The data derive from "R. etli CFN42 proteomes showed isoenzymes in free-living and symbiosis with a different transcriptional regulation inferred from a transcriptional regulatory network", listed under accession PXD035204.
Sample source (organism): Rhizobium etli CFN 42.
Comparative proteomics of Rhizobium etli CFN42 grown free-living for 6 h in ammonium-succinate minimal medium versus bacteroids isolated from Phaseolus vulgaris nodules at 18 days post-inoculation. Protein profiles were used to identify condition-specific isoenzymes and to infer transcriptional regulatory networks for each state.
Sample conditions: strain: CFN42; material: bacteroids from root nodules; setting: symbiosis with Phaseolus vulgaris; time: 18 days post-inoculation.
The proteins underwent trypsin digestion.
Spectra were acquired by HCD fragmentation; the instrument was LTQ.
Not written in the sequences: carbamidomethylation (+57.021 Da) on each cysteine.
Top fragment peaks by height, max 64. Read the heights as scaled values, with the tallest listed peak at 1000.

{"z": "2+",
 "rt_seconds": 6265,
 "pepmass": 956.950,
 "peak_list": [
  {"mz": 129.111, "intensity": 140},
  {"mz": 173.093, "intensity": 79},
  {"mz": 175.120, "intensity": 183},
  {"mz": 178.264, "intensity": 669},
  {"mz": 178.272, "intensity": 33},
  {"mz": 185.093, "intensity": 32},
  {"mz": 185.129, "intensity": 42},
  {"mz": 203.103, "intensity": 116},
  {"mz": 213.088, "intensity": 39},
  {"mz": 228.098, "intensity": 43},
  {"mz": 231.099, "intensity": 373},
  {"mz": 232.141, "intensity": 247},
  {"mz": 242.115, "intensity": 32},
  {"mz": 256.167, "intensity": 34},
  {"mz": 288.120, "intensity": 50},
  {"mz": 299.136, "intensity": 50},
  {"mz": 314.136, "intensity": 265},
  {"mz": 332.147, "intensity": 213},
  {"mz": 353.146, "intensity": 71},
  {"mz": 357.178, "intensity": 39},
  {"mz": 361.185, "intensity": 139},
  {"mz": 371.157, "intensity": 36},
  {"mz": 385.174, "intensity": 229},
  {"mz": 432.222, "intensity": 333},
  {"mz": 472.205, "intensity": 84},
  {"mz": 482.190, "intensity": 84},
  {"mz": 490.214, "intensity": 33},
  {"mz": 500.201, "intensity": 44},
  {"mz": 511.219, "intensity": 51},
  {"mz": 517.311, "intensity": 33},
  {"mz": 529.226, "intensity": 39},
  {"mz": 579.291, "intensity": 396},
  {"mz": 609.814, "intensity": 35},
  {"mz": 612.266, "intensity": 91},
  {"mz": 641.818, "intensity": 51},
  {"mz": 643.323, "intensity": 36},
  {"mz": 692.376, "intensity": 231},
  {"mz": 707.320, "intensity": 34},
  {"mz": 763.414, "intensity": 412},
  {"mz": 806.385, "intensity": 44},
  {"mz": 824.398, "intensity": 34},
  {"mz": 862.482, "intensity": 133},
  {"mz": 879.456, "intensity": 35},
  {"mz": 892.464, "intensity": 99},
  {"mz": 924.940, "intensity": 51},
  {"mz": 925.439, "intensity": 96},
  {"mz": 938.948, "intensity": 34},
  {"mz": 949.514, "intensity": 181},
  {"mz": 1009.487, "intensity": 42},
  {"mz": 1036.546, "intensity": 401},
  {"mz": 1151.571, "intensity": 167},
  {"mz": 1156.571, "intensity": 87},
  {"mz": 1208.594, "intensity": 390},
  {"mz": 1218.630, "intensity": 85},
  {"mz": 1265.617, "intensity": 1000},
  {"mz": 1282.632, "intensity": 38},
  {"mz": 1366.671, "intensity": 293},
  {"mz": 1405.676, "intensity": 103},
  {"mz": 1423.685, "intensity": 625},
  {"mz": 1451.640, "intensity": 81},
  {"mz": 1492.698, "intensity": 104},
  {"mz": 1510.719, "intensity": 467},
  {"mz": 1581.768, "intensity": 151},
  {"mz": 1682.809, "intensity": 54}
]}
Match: TETASGTGGDSSVALFAEGR - 0.99
Theoretical neutral mass: 1911.8810 Da | Share of listed intensity explained: 76% | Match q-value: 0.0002 | From protein: Pilus assembly secretion protein (cpaC, Q2KDQ7) | Protein positions: 186-205 | Observed mass: 1911.885 Da | Order not fixed by the main ion series: T1-E2
Ions assigned:
173.09: TA internal
175.12: y1+
185.13: AL internal
203.10: a2+
213.09: b2-H2O+
231.10: b2+
232.14: y2+
314.14: b3-H2O+
332.15: b3+
361.19: y3+
385.17: b4-H2O+
432.22: y4+
472.21: b5-H2O+
490.21: b5+
529.23: b6-H2O+
579.29: y5+
692.38: y6+
763.41: y7+
862.48: y8+
949.51: y9+
1036.55: y10+
1151.57: y11+
1208.59: y12+
1265.62: y13+
1366.67: y14+
1405.68: y15-H2O+
1423.69: y15+
1492.70: y16-H2O+
1510.72: y16+
1581.77: y17+
1682.81: y18+